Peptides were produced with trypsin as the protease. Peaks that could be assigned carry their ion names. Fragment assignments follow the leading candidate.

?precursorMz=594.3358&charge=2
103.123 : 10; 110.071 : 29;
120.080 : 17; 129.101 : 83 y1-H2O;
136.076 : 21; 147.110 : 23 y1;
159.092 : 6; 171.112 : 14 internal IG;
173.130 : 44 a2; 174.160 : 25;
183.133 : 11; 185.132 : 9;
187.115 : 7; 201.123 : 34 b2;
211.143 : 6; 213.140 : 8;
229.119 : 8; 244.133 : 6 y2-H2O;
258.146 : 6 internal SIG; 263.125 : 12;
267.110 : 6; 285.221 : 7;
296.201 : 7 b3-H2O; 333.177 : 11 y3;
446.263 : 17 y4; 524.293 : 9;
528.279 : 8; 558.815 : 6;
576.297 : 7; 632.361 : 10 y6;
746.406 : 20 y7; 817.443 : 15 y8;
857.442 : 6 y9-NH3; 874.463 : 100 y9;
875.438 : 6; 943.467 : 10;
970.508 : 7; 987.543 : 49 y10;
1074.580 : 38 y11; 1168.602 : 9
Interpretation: ISIGANSVLADK
Probability: 99%
Modifications: none | Molecular formula: C51H90N14O18 | Calculated mass: 1186.6558 Da | Mass error: +1.1 ppm | Explained intensity: 67% | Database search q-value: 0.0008 | Order taken from the database: S7-V8, A10-D11